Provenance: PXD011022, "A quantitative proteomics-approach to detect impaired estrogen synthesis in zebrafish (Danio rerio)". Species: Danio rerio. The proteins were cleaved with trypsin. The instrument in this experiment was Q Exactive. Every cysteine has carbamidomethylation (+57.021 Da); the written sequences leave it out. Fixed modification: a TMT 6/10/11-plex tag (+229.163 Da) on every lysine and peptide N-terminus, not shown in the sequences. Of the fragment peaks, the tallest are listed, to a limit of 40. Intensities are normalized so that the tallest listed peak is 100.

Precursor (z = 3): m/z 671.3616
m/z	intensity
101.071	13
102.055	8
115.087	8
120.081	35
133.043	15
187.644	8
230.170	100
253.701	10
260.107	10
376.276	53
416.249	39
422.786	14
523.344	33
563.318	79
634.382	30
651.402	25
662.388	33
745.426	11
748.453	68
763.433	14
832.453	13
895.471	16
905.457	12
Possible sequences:
* WFVTCVNQPQFK (0.99)
Chemical formula: C89[13C]8H144N20[15N]2O22S
Precursor error: -6.2 ppm
Matched intensity: 83%
Bonds covered: 8 of 11
Source protein: Elongation factor 1-gamma (eef1g, Q6PE25)
Location: 190-201
Protein's organism: Danio rerio
Measured neutral mass: 2011.063 Da
Peak labels: 376.276 [y1 +K] | 523.344 [y2 +F] | 651.402 [y3 +Q] | 748.453 [y4 +P] | 416.249 [b1 +W] | 563.318 [b2 +F] | 662.388 [b3 +V] | 763.433 [b4 +T] | 745.426 [b4-H2O] | 905.457 [b5-H2O] | 260.107 [int CV] | 101.071 [imm Q] | 120.081 [imm F] | 133.043 [imm C(cam)] | 230.170 [intact tag]